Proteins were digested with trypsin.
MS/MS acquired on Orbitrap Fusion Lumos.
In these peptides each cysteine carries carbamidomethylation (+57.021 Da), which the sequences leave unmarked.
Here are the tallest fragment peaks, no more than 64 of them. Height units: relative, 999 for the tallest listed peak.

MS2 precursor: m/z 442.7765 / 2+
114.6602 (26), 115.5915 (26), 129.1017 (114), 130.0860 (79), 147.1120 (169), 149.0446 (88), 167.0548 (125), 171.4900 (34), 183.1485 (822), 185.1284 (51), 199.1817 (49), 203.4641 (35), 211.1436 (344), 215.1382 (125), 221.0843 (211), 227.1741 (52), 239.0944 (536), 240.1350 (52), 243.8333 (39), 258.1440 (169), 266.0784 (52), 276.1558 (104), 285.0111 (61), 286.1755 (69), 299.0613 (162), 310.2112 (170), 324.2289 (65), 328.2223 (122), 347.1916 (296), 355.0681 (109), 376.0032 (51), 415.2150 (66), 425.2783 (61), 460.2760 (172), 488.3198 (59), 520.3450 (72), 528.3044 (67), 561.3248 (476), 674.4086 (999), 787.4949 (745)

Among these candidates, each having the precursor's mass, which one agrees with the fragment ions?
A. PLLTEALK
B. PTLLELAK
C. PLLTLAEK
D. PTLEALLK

C = PLLTLAEK.

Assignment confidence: secure
Assignments:
674.41: y6
183.15: a2
787.49: y7
561.32: y5
211.14: b2
347.19: y3
460.28: y4
310.21: internal-LLT-H2O
147.11: y1
258.14: y2-H2O
215.14: internal-LT
328.22: internal-LLT
129.10: y1-H2O
276.16: y2
130.09: y1-NH3
520.35: b5-H2O
286.18: internal-TLA
324.23: b3
425.28: b4
227.17: internal-LL
185.13: internal-LA
199.18: internal-LL-CO